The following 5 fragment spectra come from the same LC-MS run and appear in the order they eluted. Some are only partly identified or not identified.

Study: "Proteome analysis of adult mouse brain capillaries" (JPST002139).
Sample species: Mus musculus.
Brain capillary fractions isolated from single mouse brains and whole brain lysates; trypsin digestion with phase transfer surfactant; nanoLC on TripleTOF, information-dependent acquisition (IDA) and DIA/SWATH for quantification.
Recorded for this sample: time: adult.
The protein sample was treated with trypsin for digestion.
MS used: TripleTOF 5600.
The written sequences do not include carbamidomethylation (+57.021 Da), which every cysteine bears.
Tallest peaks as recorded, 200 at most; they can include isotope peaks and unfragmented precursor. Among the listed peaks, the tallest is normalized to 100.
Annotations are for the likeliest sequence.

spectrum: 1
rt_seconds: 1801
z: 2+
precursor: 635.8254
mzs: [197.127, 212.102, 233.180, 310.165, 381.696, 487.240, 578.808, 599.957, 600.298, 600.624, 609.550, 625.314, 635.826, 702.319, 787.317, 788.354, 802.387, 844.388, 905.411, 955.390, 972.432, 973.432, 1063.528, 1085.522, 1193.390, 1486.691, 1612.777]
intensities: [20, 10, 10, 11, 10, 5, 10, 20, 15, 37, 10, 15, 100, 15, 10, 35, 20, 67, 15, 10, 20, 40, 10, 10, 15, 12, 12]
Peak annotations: no ion series assigned
Ranking: unknown
Neutral mass: 1269.636 Da

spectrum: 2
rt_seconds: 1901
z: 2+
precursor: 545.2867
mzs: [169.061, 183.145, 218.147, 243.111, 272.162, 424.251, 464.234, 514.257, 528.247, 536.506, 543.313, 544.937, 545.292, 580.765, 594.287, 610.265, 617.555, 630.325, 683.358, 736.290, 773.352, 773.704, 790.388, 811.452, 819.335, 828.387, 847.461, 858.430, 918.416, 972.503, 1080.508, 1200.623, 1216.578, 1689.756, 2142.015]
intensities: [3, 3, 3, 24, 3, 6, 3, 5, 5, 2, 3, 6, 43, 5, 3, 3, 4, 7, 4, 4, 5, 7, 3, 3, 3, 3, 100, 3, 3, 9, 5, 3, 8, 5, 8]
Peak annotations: no ion series assigned
Ranking: unassigned
Neutral mass: 1088.559 Da

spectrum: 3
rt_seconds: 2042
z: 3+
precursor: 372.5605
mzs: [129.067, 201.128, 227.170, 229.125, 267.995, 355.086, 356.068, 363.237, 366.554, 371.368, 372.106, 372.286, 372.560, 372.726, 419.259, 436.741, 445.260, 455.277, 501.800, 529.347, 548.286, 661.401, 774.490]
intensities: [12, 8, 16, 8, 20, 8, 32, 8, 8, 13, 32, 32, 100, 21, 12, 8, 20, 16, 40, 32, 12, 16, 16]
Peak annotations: 201.13: y4-H2O(2+), 366.55: precursor-H2O(3+), 372.56: precursor(3+), 419.26: y4, 436.74: y8-NH3(2+), 445.26: y8(2+), 455.28: b4, 501.80: y9(2+)
Ranking:
  ILDLIESGKK - 75%
Neutral mass: 1114.660 Da

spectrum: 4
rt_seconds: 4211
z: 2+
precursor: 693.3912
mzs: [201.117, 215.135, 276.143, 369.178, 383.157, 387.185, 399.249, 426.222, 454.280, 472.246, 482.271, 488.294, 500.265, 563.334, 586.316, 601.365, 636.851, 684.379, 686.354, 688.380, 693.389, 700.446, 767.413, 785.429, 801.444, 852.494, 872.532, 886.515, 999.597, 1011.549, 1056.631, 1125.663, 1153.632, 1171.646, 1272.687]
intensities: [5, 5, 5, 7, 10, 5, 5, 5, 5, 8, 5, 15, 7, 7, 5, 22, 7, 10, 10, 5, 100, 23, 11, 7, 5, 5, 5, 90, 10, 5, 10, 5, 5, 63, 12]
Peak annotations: no ion series assigned
Ranking: none found
Neutral mass: 1384.768 Da

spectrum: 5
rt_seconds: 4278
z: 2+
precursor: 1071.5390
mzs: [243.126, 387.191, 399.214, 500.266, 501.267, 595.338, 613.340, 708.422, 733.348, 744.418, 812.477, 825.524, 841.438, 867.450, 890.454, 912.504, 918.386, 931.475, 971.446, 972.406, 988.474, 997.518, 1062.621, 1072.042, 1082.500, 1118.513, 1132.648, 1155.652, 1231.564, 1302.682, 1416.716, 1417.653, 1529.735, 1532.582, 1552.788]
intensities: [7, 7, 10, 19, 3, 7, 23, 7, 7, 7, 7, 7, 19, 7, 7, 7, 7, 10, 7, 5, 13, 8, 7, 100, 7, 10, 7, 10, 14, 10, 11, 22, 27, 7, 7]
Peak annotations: 595.34: b6-H2O, 613.34: b6, 708.42: b7-H2O, 841.44: b8, 971.45: y8-NH3, 988.47: y8, 1529.74: y13
Ranking:
  TPMGIILDALEQQEDNINK - 45%
Neutral mass: 2141.063 Da